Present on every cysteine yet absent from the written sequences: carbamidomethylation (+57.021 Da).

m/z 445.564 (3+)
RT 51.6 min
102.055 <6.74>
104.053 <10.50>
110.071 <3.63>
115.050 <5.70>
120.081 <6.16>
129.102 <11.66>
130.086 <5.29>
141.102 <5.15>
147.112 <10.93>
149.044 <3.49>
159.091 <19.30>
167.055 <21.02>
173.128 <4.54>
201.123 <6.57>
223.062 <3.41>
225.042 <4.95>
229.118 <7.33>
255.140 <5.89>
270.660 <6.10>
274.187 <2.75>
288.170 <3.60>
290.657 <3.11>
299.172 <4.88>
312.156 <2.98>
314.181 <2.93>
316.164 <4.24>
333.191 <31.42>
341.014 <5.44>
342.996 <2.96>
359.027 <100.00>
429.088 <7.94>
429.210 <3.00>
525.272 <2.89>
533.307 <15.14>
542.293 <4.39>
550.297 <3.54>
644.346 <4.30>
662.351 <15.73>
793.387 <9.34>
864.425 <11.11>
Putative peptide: IDK[+114.0429]AMESIWK
Confidence: 99%
Calculated mass: 1333.6700 Da | Share of listed intensity explained: 45% | Bond coverage: 7 of 9 | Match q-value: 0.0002 | Source protein: Neutrophil cytosol factor 2 (Ncf2, O70145) | Position in protein: 159-168 | Order not shown by the fragments: I1-D2, S7-I8
Identified fragments:
ion	m/z
imm E	102.055
imm M	104.053
y1-H2O	129.102
y1-NH3	130.086
y1	147.112
imm W	159.091
a2	201.123
b2	229.118
internal K[+114.0429]A	314.181
y2-NH3	316.164
y2	333.191
internal DK[+114.0429]A	429.210
y4	533.307
b4	542.293
y5	662.351
y6	793.387
y7	864.425

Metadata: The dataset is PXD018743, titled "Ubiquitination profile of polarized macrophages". Source species: Mus musculus. Experimental condition: material: macrophages; treatment: interleukin-4; extract: K-ε-GG ubiquitin remnant peptide enrichment. The protein sample was treated with trypsin for digestion. Instrument: Q Exactive, HCD.